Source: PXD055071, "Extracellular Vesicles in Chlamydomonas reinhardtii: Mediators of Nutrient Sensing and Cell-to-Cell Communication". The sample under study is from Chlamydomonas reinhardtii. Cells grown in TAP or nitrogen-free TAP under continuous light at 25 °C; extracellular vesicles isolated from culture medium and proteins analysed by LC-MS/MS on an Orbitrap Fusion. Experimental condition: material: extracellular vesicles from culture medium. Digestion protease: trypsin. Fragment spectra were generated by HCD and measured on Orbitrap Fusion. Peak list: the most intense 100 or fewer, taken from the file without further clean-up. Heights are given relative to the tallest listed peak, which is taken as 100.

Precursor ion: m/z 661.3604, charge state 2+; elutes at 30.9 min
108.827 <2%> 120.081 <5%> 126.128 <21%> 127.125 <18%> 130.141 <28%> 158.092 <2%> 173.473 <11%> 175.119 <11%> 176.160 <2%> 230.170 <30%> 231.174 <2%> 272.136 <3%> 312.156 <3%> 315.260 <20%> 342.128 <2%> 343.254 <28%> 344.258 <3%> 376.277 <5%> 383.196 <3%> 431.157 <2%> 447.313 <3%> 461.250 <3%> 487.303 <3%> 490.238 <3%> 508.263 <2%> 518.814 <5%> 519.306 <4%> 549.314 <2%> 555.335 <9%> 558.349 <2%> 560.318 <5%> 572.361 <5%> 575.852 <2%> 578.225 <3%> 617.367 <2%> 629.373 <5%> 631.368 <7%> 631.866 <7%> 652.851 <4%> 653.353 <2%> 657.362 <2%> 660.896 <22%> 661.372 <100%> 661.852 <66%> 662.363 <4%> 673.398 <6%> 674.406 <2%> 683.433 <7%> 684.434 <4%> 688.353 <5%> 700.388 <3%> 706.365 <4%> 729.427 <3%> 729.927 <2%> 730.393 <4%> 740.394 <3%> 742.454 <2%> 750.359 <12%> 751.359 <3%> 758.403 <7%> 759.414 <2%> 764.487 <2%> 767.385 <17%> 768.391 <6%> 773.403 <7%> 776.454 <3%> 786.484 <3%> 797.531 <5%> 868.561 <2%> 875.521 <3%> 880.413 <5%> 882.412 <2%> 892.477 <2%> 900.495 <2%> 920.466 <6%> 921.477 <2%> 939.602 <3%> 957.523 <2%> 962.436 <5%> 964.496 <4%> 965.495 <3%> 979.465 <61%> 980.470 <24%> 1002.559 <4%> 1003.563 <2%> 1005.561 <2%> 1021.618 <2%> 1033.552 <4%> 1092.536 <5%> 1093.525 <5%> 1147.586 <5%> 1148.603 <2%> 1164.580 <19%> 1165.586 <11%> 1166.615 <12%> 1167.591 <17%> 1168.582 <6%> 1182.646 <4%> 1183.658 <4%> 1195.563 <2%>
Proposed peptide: (tmt)-IPDW(diox)FLNR
ID confidence: probable, 90%
Calculated mass: 1320.7029 Da; Mass error: +2.5 ppm; Backbone bonds with an ion: 7 of 7; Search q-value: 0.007; Neutral mass: 1320.706 Da
Fragment matches: 120.08 immonium F; 126.13 reporter; 127.13 reporter; 130.14 reporter; 158.09 y1-NH3; 175.12 y1; 230.17 cleaved tag; 231.17 cleaved tag isotope; 272.14 y2-NH3; 315.26 a1; 343.25 b1; 344.26 b1 isotope; 431.16 internal-PDW(diox); 490.24 y7++; 549.31 y4; 555.34 b3; 578.23 internal-PDW(diox)F; 652.85 parent-NH3++; 653.35 parent-NH3++ isotope; 750.36 y5-NH3; 751.36 y5-NH3 isotope; 767.39 y5; 768.39 y5 isotope; 773.40 b4; 882.41 y6; 892.48 a5; 920.47 b5; 921.48 b5 isotope; 962.44 y7-NH3; 979.47 y7; 980.47 y7 isotope; 1005.56 a6; 1033.55 b6